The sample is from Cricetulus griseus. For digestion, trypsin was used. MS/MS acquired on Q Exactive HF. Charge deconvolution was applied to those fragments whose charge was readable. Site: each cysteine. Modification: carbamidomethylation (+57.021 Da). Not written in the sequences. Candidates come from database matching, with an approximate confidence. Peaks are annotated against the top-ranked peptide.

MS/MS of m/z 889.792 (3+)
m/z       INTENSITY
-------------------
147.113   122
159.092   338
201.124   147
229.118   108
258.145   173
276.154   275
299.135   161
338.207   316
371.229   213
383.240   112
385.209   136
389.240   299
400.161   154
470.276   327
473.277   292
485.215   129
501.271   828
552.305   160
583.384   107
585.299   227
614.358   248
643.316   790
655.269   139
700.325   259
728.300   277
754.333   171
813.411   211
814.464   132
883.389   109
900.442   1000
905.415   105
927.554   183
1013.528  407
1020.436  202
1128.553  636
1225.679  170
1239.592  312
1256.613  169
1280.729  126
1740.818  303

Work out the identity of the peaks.
147.113 -> y1 +K; 383.240 -> y3 +HV; 470.276 -> y4 +S; 585.299 -> y5 +D; 700.325 -> y6 +D; 813.411 -> y7 +L; 900.442 -> y8 +S; 1013.528 -> y9 +I; 1128.553 -> y10 +D; 1256.613 -> y11 +Q; 1740.818 -> y15; 371.229 -> b3 +IKE; 583.384 -> b5 +VL; 814.464 -> b8 +GSS; 927.554 -> b9 +L; 1225.679 -> b12 +PSN; 1239.592 -> y11-NH3; 201.124 -> int SL; 229.118 -> int EV; 258.145 -> int KE; 299.135 -> int PSN; 385.209 -> int SSLP; 485.215 -> int PSNW; 728.300 -> int PSNWQD; 159.092 -> imm W

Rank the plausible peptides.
{"IKEVLGSSLPSNWQDISLDDSHVK": "99%"}

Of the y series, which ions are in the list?
y1, y3, y4, y5, y6, y7, y8, y9, y10, y11 and y15.

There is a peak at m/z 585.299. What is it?
Peak m/z 585.299 -> y5: the last 5 residues (DSHVK), charge 1+.

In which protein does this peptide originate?
Large ribosomal subunit protein mL50 (Mrpl50, A0A3L7I2Z5), residues 75 to 98.

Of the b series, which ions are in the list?
b3, b5, b8, b9 and b12.